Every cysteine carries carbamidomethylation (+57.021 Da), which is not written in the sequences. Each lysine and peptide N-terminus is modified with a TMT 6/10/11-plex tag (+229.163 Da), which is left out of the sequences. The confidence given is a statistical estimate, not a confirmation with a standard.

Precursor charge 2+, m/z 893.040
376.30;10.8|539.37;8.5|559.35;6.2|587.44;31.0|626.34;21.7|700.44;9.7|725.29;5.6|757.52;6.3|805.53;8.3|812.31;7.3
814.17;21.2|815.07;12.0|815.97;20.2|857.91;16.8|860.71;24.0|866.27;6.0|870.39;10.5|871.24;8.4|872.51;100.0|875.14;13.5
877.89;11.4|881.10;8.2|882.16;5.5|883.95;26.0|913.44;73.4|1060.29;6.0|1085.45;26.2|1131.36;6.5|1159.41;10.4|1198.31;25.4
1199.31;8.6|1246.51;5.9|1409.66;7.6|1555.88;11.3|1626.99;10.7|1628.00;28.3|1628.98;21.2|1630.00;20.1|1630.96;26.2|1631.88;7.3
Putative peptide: KIGDTSVSYK
Confidence: 0.99
Monoisotopic mass: 1784.0652 Da
Intensity explained: 50%
Protein: Lamin-B1 (LMNB1, P20700)
Protein positions: 474-483
Protein's organism: Homo sapiens
Fragment matches: 376.30 [y1+]; 539.37 [y2+]; 559.35 [a1+]; 587.44 [b1+]; 626.34 [y3+]; 700.44 [b2+]; 725.29 [y4+]; 757.52 [b3+]; 812.31 [y5+]; 872.51 [b4+]; 883.95 [prec-H2O++]; 913.44 [y6+]; 1085.45 [y8+]; 1246.51 [b8+]; 1409.66 [b9+]

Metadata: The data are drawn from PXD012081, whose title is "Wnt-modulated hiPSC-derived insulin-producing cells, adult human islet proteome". Species: Homo sapiens. Sample conditions: run type: fraction series; material: hiPSC-derived pancreatic endocrine cells and adult pancreatic islets (mixed in TMT pool); extract: basic pH reversed-phase peptide fraction. Peptides were produced with trypsin as the protease. Spectra from Orbitrap Fusion, fragmentation method CID. The fragment scans are low resolution (about ±0.5 m/z).